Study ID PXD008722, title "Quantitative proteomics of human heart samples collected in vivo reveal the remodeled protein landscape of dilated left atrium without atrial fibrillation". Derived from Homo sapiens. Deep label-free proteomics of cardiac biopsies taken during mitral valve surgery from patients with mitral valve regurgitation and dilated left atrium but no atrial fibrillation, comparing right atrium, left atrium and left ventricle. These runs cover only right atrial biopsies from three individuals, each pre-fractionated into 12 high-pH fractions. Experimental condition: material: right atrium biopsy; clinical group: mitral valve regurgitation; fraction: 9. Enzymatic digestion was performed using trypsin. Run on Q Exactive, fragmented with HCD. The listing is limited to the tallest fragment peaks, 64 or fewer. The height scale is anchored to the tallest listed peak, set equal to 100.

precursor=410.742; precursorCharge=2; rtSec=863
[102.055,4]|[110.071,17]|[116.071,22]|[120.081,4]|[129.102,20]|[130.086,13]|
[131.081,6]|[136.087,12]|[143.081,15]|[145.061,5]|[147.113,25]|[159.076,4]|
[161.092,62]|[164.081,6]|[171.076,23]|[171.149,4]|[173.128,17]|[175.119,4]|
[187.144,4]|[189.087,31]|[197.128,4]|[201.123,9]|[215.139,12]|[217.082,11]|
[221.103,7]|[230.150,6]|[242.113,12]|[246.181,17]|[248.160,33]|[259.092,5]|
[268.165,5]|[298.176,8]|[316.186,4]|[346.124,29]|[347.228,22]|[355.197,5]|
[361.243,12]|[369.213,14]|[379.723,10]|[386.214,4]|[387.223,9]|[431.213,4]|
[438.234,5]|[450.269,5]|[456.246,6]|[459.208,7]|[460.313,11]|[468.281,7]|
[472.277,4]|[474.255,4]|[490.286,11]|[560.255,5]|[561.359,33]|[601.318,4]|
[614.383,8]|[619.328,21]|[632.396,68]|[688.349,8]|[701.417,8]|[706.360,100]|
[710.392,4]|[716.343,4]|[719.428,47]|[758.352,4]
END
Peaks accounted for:
ion	m/z
y1	147.113
y2	246.181
y3	347.228
y4	460.313
y5	561.359
y6	632.396
y7	719.428
b2	189.087
b5	474.255
y1-18	129.102
y1-17	130.086
y6-18	614.383
y7-18	701.417
b2-18	171.076
b3-18	242.113
b5-18	456.246
a2	161.092
int. SA-28	131.081
int. SA	159.076
int. TV-28	173.128
int. TL-28	187.144
int. TL-18	197.128
int. TV	201.123
int. TL	215.139
int. TLT-18	298.176
int. TLT	316.186
int. ATLT	387.223
Ranked matches:
1. TSATLTVK - 99%
PTMs: none
Elemental formula: C35H65N9O13
Explained intensity: 53%
Protein match: Obscurin (OBSCN, Q5VST9)
Organism: Homo sapiens